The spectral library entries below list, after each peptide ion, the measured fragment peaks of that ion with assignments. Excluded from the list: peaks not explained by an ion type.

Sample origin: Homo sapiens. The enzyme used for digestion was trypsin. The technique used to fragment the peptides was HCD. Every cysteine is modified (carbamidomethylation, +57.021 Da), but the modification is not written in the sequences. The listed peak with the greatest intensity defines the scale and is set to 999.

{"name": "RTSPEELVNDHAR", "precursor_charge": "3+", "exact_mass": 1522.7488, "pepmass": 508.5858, "ions": [[700.32,999,"b6"],[612.28,749,"y5"],[813.41,481,"b7"],[711.35,403,"y6"],[383.21,402,"y3"],[571.28,400,"b5"],[175.12,324,"y1"],[345.19,197,"b3"],[498.24,179,"y4"],[824.43,130,"y7"],[306.65,126,"y5^2"],[246.16,126,"y2"],[785.41,110,"a7"],[356.18,108,"y6^2"],[672.33,106,"a6"]]}
Confidence: 90%

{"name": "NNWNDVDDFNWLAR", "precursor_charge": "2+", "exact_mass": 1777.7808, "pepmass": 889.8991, "ions": [[120.08,999,"imm F"],[229.09,682,"b2"],[159.09,520,"imm W"],[175.12,465,"y1"],[1036.48,415,"y8"],[1364.62,333,"y11"],[212.07,242,"b2-NH3"],[246.16,242,"y2"],[415.17,209,"b3"],[1250.58,201,"y10"],[359.24,193,"y3"],[921.46,182,"y7"],[806.44,182,"y6"],[1135.55,171,"y9"]]}
Confidence: 99%

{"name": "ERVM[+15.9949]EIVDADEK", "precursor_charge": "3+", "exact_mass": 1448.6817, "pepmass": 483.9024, "ions": [[129.10,999,"y1-H2O"],[147.11,852,"y1"],[661.30,527,"b5"],[676.31,505,"y6"],[130.09,471,"y1-NH3"],[577.25,392,"y5"],[276.15,252,"y2"],[258.15,240,"y2-H2O"],[462.21,209,"y4"]]}
Confidence: 99%